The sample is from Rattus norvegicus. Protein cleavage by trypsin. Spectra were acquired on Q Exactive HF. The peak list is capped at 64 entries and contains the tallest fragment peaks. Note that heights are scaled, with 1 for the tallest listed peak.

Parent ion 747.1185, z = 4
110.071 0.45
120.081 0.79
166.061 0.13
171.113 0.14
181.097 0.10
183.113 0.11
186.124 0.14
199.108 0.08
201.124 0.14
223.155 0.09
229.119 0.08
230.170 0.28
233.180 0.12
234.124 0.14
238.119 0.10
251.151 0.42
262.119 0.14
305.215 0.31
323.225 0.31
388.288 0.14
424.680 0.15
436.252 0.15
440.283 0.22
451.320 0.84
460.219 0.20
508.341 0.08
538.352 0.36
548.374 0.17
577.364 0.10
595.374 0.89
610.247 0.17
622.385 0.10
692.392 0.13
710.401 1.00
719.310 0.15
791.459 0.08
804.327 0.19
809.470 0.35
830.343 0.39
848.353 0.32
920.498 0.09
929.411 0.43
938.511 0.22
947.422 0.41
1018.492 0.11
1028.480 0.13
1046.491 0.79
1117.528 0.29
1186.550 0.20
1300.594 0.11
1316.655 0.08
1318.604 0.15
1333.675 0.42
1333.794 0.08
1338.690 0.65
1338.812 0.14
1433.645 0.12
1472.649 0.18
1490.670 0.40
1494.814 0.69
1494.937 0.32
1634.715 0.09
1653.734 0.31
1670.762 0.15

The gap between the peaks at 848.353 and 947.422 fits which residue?
They sit 99.069 apart, and that matches valine (V) (residue mass 99.068).

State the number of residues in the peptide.
A total of 25 residues.

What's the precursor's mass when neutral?
Result 2984.445 Da; calc: (m/z − 1.00728) × 4.

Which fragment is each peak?
451.320 -> y1 +K(tmtpro); 538.352 -> y2 +S; 595.374 -> y3 +G; 710.401 -> y4 +D; 809.470 -> y5 +V; 938.511 -> y6 +E; 251.151 -> b2 +LH; 610.247 -> b5 +DED; 848.353 -> b7 +HT; 424.680 -> b7++; 947.422 -> b8 +V; 1046.491 -> b9 +V; 1117.528 -> b10 +A; 1318.604 -> b12 +SN; 577.364 -> y3-H2O; 692.392 -> y4-H2O; 791.459 -> y5-H2O; 920.498 -> y6-H2O; 830.343 -> b7-H2O; 929.411 -> b8-H2O; 1028.480 -> b9-H2O; 1186.550 -> b11-H2O; 1300.594 -> b12-H2O; 1472.649 -> b14-NH3; 223.155 -> a2; 1018.492 -> a9; 171.113 -> int VA; 181.097 -> int PT-H2O; 183.113 -> int TV-H2O; 199.108 -> int PT; 201.124 -> int TV; 229.119 -> int VE; 234.124 -> int FN-CO; 262.119 -> int FN; 460.219 -> int PTFN; 110.071 -> imm. H; 120.081 -> imm. F; 305.215 -> whole tag

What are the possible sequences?
1. LHDEDHTVVASNNGPTFNVEVDGSK(tmtpro) - high

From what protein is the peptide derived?
Propionyl-CoA carboxylase alpha chain, mitochondrial (Pcca, P14882), residues 574 to 598.

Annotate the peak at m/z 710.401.
Identity of m/z 710.401: y4 - the last 4 residues (DGSK), charge 1+.